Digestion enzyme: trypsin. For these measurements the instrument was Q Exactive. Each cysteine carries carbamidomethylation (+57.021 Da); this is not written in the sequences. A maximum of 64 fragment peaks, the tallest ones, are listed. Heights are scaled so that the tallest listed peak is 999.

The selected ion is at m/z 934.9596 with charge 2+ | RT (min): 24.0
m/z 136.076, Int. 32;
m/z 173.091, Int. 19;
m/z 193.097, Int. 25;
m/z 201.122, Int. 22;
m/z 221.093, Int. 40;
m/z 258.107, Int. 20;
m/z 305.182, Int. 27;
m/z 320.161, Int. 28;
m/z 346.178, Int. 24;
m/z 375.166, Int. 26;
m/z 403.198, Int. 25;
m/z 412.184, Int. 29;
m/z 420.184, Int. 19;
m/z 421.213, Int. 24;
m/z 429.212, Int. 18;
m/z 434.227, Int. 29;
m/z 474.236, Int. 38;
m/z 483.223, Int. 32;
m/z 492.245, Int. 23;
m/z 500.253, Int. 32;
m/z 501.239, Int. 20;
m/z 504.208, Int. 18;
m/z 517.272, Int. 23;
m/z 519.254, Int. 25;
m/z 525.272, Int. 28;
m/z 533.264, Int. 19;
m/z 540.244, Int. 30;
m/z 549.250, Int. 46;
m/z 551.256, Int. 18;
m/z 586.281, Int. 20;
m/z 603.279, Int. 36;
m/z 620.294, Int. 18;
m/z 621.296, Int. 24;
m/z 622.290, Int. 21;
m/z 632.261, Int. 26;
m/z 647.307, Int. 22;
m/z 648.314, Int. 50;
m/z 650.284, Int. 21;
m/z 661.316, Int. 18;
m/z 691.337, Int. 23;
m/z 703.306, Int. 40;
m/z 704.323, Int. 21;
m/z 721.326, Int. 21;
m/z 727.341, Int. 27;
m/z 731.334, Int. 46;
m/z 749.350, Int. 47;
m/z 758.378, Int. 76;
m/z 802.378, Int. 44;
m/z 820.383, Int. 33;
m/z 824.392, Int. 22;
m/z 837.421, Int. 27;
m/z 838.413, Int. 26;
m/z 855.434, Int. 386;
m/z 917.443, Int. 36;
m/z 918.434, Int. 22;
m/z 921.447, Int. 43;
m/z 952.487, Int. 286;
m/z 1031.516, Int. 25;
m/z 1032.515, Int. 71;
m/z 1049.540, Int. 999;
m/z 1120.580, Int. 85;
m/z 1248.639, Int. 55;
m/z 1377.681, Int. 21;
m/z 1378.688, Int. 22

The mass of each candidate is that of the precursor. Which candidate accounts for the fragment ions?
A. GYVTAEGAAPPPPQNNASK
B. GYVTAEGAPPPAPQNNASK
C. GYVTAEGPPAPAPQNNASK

GYVTAEGAAPPPPQNNASK, choice A. Match counts for b and y ions: 18 for A, 13 for B and 11 for C.

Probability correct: 99%
Marked peaks:
Imm-Y	136.076
internal TA	173.091
a2	193.097
internal VT	201.122
b2	221.093
internal AEG	258.107
y3	305.182
b3	320.161
b4-H2O	403.198
b4	421.213
b5-H2O	474.236
b5	492.245
y10²⁺	525.272
y5	533.264
internal PPQNN	551.256
b6-H2O	603.279
b6	621.296
internal PPPQNN	648.314
b8-H2O	731.334
b8	749.350
y7	758.378
b9-H2O	802.378
b9	820.383
y8-H2O	837.421
y8-NH3	838.413
y8	855.434
b10	917.443
y9	952.487
y10-H2O	1031.516
y10-NH3	1032.515
y10	1049.540
y11	1120.580
y13	1248.639
y14	1377.681
y14 isotope	1378.688